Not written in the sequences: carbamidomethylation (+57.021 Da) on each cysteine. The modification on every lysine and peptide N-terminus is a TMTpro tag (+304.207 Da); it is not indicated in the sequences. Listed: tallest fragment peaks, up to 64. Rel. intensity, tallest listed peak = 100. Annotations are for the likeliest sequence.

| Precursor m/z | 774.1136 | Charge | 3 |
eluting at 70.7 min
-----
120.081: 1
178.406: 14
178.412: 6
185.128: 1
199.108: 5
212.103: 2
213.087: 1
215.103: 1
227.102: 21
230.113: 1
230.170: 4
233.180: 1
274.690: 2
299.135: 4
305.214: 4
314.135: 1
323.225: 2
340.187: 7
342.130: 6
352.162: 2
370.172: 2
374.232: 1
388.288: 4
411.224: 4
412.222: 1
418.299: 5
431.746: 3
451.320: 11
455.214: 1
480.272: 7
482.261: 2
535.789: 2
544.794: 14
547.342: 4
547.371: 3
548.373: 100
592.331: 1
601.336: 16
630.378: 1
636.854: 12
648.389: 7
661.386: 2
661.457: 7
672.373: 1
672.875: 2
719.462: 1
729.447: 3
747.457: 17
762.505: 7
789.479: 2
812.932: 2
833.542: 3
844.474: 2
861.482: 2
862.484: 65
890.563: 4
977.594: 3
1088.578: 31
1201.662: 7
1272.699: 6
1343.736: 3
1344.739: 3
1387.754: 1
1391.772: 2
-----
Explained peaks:
m/z 185.128: LA internal
m/z 199.108: PE-CO internal
m/z 212.103: AAS-H2O internal
m/z 213.087: DP internal
m/z 215.103: VD internal
m/z 227.102: PE internal
m/z 230.113: AAS internal
m/z 274.690: y_2^2
m/z 305.214: tag ion
m/z 340.187: PEL internal
m/z 342.130: DPE internal
m/z 411.224: PELA internal
m/z 418.299: b_1
m/z 451.320: y_1
m/z 455.214: DPEL internal
m/z 482.261: PELAA internal
m/z 547.342: b_2
m/z 548.373: y_2
m/z 630.378: b_3-H2O
m/z 648.389: b_3
m/z 661.457: y_3
m/z 719.462: a_4
m/z 729.447: b_4-H2O
m/z 747.457: b_4
m/z 762.505: y_4
m/z 833.542: y_5
m/z 844.474: b_5-H2O
m/z 862.484: b_5
m/z 890.563: y_6
m/z 977.594: y_7
m/z 1088.578: b_7
m/z 1201.662: b_8
m/z 1272.699: b_9
m/z 1343.736: b_10
m/z 1344.739: b_10 M+1
Top candidate: LETVDPELAASGATLPK
Confidence: very high, 99%
Mods: only the fixed ones
Chemical formula: C91[13C]14H176N20[15N]4O33
Error: +0.3 ppm

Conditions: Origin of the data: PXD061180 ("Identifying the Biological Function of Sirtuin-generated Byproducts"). The sample analysed here came from Homo sapiens. Enzyme used for proteolysis: trypsin. Measured on Orbitrap Fusion Lumos (HCD).